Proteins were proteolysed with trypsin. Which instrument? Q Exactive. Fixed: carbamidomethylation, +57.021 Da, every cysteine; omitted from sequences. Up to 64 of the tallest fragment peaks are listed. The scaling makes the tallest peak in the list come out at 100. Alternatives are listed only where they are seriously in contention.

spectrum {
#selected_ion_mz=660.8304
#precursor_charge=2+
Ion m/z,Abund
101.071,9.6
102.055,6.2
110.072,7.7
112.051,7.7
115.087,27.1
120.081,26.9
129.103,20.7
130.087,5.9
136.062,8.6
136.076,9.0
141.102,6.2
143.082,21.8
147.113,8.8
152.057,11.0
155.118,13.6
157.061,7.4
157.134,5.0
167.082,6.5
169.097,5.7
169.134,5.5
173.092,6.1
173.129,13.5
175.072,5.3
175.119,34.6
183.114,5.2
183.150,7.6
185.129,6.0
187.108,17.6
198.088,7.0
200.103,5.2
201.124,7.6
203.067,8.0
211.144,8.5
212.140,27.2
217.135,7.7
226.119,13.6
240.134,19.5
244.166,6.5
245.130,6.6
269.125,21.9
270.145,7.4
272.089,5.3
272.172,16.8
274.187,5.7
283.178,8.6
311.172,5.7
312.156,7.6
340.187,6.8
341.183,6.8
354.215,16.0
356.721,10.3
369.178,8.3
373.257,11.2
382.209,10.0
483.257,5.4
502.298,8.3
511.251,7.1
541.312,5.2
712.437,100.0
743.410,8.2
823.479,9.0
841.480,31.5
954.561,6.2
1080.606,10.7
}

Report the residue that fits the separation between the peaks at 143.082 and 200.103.
Spacing 57.021 -> glycine (G), residue mass 57.021.

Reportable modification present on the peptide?
Yes, as follows: phosphorylation on S4.

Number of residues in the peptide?
It has 12 residues.

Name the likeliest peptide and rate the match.
AAGS[Phospho]IEPLEVVR [0.99]

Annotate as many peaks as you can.
m/z 102.055: Imm-E
m/z 115.087: a2
m/z 143.082: b2
m/z 175.119: y1
m/z 183.150: internal PL-CO
m/z 200.103: b3
m/z 211.144: internal PL
m/z 269.125: b4-H3PO4
m/z 274.187: y2
m/z 340.187: internal IEP
m/z 356.721: y6++
m/z 373.257: y3
m/z 382.209: b5-H3PO4
m/z 502.298: y4
m/z 511.251: b6-H3PO4
m/z 712.437: y6
m/z 841.480: y7
m/z 954.561: y8
m/z 1080.606: y10-H3PO4

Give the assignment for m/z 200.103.
m/z 200.103 represents b3, namely the first 3 residues (AAG), charge 1+.

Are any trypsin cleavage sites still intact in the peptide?
Zero.

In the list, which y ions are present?
y1, y2, y3, y4, y6, y7 and y8.